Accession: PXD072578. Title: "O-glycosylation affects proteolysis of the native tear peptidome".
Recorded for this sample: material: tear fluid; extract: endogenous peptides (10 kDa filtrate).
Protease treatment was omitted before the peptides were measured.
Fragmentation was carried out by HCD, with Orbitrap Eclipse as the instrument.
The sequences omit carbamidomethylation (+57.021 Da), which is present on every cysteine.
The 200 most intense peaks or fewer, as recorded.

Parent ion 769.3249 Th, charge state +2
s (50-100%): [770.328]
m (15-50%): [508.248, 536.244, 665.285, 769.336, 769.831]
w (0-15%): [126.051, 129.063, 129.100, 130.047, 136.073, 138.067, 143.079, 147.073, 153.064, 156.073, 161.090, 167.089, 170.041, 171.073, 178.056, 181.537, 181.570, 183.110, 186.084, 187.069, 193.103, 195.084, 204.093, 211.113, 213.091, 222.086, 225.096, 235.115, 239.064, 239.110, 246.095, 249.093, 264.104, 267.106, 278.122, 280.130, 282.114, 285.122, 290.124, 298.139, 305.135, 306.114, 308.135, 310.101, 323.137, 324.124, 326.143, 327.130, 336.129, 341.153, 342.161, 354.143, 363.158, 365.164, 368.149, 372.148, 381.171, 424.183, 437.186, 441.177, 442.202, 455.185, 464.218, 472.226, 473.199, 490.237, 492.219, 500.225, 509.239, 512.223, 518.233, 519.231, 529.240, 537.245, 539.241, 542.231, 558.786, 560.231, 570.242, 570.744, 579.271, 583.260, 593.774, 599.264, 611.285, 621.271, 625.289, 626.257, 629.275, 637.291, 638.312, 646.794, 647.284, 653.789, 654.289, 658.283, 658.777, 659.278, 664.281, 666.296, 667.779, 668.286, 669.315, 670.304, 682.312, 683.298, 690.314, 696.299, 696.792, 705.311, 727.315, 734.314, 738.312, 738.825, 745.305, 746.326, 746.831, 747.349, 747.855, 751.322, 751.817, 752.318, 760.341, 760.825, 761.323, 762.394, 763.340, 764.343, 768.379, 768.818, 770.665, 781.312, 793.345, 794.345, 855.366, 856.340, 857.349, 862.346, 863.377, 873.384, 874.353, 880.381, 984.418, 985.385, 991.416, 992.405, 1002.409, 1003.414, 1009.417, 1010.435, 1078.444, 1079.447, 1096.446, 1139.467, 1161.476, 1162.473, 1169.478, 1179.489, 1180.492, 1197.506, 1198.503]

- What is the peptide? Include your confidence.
  [Gln->pyro-Glu]-QVSTHEQSESTHGQ
Certainty: confident, 99%

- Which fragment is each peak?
  147.073 y1, 341.153 y3, 442.202 y4, 529.240 y5, 658.283 y6, 745.305 y7, 873.384 y8, 437.186 y8++, 1002.409 y9, 1139.467 y10, 570.242 y10++, 664.281 y12++, 298.139 b3, 536.244 b5, 665.285 b6, 793.345 b7, 880.381 b8, 1009.417 b9, 1096.446 b10, 1197.506 b11, 599.264 b11++, 667.779 b12++, 696.299 b13++, 130.047 y1-NH3, 187.069 y2-NH3, 324.124 y3-NH3, 855.366 y8-H2O, 856.340 y8-NH3, 984.418 y9-H2O, 985.385 y9-NH3, 705.311 y13-NH3++, 280.130 b3-H2O, 381.171 b4-H2O, 518.233 b5-H2O, 647.284 b6-H2O, 991.416 b9-H2O, 992.405 b9-NH3, 1078.444 b10-H2O, 1179.489 b11-H2O, 658.777 b12-H2O++, 183.110 a2, 508.248 a5, 637.291 a6, 760.825 precursor-NH3++, 267.106 HE internal, 308.135 STH-H2O internal, 326.143 STH internal, 455.185 STHE internal, 537.245 b5 isotope, 570.744 y10++ isotope, 659.278 b12-H2O++ isotope, 668.286 b12++ isotope, 761.323 precursor-NH3++ isotope, 794.345 b7 isotope, 857.349 y8-NH3 isotope, 1003.414 y9 isotope, 1079.447 b10-H2O isotope, 1180.492 b11-H2O isotope, 1198.503 b11 isotope

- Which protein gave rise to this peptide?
  Filaggrin (FLG, P20930), residues 2093 to 2106.

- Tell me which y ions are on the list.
  y1, y3, y4, y5, y6, y7, y8, y9, y10 and y12.